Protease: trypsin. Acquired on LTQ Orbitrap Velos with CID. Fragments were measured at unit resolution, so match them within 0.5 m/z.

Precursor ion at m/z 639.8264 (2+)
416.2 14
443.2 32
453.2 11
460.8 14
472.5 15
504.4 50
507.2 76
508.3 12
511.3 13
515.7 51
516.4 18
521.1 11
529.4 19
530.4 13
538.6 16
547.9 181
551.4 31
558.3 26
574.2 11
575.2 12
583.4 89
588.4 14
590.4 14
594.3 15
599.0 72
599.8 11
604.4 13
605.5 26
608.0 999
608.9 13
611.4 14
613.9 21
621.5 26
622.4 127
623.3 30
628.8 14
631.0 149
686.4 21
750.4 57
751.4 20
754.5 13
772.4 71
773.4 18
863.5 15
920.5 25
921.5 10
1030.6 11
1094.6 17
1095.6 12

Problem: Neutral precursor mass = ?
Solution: It is 1277.638 Da, since (m/z − 1.00728) × 2 gives that value.

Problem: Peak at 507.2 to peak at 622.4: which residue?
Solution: Gap 115.2: aspartate (D), residue mass 115.0.

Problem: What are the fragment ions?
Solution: 507.2 = y4, 622.4 = y5, 750.4 = y6, 920.5 = y8, 504.4 = y9²⁺, 547.9 = y10²⁺, 583.4 = y11²⁺, 772.4 = b8, 631.0 = p-H2O²⁺, 508.3 = y4 13C, 623.3 = y5 13C, 751.4 = y6 13C, 773.4 = b8 13C, 921.5 = y8 13C

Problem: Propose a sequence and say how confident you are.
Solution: {"IASSGLKDQM[Oxidation]GR": "near certain, 99%"}

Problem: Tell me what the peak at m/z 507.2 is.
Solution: mz=507.2; ion=y4; description=the last 4 residues (QMGR), charge 1+

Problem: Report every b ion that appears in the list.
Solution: b8.

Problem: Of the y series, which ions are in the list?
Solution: y4, y5, y6, y8, y9, y10 and y11.

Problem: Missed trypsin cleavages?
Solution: Count: 1. Location: after K7.